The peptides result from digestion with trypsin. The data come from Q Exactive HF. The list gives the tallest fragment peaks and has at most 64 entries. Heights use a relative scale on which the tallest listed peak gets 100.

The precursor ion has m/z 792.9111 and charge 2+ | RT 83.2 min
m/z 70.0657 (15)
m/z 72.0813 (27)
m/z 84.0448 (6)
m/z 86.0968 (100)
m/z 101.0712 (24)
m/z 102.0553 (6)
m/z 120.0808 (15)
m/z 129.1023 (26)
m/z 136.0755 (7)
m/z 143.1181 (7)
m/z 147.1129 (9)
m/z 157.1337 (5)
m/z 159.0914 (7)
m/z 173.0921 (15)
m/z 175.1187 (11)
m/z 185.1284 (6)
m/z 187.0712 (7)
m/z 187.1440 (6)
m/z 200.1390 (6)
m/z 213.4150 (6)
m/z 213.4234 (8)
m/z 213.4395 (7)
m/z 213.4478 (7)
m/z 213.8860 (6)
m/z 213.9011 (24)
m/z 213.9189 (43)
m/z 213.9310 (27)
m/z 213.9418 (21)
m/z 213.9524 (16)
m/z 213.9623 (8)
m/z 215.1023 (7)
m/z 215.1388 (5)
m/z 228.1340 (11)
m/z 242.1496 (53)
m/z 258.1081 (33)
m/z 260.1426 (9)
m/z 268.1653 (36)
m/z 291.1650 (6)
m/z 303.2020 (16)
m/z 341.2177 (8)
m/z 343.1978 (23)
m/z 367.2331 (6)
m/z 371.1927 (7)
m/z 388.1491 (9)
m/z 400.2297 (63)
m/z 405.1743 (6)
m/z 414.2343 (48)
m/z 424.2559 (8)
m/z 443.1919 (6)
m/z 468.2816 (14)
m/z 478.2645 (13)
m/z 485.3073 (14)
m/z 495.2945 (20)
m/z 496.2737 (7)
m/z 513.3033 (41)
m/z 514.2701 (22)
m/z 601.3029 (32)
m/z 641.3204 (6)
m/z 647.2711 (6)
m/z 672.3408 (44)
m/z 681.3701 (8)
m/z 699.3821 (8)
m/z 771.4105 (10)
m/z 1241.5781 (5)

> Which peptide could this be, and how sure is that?
ATLQVWDVASNPGAR (confidence 99%)

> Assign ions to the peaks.
70.0657 -> P immonium, 72.0813 -> V immonium, 84.0448 -> Q-NH3 immonium, 86.0968 -> L/I immonium, 101.0712 -> Q immonium, 159.0914 -> W immonium, 173.0921 -> b2, 175.1187 -> y1, 187.1440 -> internal TL-CO, 200.1390 -> internal QV-CO, 215.1023 -> internal DV, 215.1388 -> internal TL, 228.1340 -> internal QV, 242.1496 -> internal LQ, 268.1653 -> b3-H2O, 341.2177 -> internal LQV, 343.1978 -> internal TLQ, 400.2297 -> y4, 414.2343 -> b4, 485.3073 -> a5, 495.2945 -> b5-H2O, 496.2737 -> b5-NH3, 513.3033 -> b5, 514.2701 -> y5, 601.3029 -> y6, 641.3204 -> y12-H2O++, 672.3408 -> y7, 681.3701 -> b6-H2O, 699.3821 -> b6, 771.4105 -> y8